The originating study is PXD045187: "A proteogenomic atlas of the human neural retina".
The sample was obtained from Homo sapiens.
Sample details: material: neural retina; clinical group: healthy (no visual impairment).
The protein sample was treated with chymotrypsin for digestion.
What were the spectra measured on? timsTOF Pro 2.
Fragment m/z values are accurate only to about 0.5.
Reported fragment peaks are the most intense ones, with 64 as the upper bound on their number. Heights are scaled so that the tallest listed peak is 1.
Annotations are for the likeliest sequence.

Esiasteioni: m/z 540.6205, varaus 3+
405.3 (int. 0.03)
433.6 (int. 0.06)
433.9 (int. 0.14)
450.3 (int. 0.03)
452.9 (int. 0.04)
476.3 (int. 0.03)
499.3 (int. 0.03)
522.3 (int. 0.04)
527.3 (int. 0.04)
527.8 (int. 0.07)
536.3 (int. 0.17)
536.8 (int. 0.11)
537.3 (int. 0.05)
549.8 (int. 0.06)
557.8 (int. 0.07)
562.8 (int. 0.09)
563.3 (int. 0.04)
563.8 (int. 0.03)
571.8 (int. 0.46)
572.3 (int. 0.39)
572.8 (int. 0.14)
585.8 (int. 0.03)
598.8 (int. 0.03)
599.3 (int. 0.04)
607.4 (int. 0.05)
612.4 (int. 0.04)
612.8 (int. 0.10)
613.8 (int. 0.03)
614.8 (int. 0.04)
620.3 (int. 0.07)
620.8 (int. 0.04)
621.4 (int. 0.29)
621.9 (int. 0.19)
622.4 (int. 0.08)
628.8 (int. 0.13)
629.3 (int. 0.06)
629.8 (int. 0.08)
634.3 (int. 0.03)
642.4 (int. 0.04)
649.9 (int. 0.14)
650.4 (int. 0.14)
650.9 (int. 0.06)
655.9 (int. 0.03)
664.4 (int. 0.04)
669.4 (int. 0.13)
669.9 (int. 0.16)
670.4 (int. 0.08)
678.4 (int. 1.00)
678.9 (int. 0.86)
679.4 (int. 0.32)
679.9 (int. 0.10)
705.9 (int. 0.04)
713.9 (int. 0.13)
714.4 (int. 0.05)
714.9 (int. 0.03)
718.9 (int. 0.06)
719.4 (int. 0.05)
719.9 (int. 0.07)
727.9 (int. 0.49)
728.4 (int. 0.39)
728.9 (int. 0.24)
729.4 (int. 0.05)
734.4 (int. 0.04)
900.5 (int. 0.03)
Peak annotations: 620.3 y7, 536.3 b11(2+), 571.8 b12(2+) +A, 621.4 b13(2+) +V, 649.9 b14(2+) +G, 433.9 b14(3+), 678.4 b15(2+) +G, 727.9 b16(2+) +V, 562.8 b12-18(2+), 669.4 b15-18(2+)
Top hit: QKRGTGGVDTAAVGGVF 99%
Chemical formula: C69H114N22O23
Share of listed intensity explained: 36%
Bond coverage: 7 of 16
Order not shown by the fragments: Q1-T10